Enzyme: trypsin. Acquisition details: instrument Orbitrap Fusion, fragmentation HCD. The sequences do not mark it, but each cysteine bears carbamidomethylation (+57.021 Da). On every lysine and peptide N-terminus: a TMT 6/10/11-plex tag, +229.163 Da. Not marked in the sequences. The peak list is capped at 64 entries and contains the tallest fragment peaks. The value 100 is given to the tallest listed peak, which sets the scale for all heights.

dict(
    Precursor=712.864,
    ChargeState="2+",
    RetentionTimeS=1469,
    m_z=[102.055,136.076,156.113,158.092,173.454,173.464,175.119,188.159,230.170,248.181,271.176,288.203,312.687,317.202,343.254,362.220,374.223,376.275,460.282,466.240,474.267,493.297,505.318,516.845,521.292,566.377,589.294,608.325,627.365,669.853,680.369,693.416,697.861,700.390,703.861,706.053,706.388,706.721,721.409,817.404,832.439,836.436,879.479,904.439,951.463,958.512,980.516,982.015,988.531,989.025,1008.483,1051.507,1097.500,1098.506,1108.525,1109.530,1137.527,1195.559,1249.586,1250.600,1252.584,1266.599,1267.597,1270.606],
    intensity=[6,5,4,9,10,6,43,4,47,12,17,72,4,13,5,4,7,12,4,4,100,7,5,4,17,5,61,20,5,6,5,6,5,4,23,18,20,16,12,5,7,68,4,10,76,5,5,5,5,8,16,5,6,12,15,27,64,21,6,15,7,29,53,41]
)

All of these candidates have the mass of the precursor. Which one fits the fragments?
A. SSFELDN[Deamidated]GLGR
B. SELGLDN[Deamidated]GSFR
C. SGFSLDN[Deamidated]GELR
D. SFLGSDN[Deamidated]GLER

C. b and y ions that find a matching peak: 4 for A, 5 for B, 18 for C and 10 for D.

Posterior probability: 99%
Identified fragments: 102.06: immonium E, 158.09: y(1)-NH3+, 175.12: y(1)+, 230.17: tag ion, 271.18: y(2)-NH3+, 288.20: y(2)+, 317.20: b(1)+, 374.22: b(2)+, 474.27: y(4)+, 493.30: a(3)+, 521.29: b(3)+, 589.29: y(5)+, 608.33: b(4)+, 693.42: a(5)+, 703.86: prec-H2O++, 721.41: b(5)+, 817.40: y(7)+, 836.44: b(6)+, 904.44: y(8)+, 951.46: b(7)+, 1008.48: b(8)+, 1051.51: y(9)+, 1108.53: y(10)+, 1109.53: a(9)+, 1137.53: b(9)+, 1250.60: b(10)+